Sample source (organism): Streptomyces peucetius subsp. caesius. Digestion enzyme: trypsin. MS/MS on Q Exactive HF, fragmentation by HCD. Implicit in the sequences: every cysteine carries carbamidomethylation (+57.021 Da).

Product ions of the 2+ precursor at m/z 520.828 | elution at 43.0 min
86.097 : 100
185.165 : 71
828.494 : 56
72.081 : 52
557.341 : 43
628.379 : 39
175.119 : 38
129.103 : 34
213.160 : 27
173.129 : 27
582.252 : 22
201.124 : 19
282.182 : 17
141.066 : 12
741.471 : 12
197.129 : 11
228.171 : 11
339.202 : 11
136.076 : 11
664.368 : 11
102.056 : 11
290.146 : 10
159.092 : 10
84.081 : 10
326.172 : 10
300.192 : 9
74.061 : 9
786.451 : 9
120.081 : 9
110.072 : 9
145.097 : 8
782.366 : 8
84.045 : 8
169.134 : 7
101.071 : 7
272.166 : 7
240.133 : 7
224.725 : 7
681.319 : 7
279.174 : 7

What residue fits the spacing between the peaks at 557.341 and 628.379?
The spacing comes out at 71.038. That corresponds to alanine (A), residue mass 71.037.

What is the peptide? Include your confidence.
VLSIAPTIAR [high, 99%]

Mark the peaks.
* 72.081 = imm V
* 74.061 = imm T
* 86.097 = imm L/I
* 173.129 = int LS-CO
* 175.119 = y1
* 185.165 = a2
* 201.124 = int LS
* 213.160 = b2
* 279.174 = y5^2
* 282.182 = b3-H2O
* 300.192 = b3
* 557.341 = y5
* 628.379 = y6
* 828.494 = y8

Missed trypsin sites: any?
Missed sites: 0.

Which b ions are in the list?
b2 and b3.